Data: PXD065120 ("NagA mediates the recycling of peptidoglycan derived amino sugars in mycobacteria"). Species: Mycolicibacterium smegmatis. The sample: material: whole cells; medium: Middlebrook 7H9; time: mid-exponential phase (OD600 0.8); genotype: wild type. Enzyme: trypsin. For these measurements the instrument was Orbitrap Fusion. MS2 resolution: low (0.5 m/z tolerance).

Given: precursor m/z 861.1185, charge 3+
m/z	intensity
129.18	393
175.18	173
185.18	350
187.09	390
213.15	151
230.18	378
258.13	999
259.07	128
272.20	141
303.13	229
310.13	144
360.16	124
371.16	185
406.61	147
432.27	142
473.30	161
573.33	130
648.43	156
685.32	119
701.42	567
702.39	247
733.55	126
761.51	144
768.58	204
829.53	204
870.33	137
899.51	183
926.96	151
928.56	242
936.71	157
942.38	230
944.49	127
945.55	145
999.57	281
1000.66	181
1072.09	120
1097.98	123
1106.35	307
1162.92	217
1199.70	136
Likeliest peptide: AWITEELKANPETVAVQPWDRK
How sure: 90%
Not ruled out: -
Calculated mass: 2580.3336 Da | Precursor mass error: +0.0 ppm | Intensity explained: 56% | Bond coverage: 9 of 21 | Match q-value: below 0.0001 | Protein match: 3-hydroxyacyl-CoA dehydrogenase (MSMEG_5720, A0R465) | Protein positions: 203-224 | Organism: Mycolicibacterium smegmatis | Order not fixed by the main ion series: A1-W2, T4-E6, K8-E12, T13-V14, P18-K22
Peak identities: y1-H2O = 129.18 | a2 = 230.18 | b2 = 258.13 | y2 or y4 2+ = 303.13 | b3 = 371.16 | a5 = 573.33 | y5 = 701.42 | b13-H2O 2+ = 733.55 | y13-H2O 2+ = 761.51 | y6 = 829.53 | y15 2+ = 870.33 | y16 2+ = 926.96 | y7 = 928.56 | y8 = 999.57 | y8 M+1 = 1000.66 | y19 2+ = 1106.35 | y20 2+ = 1162.92 | y10 = 1199.70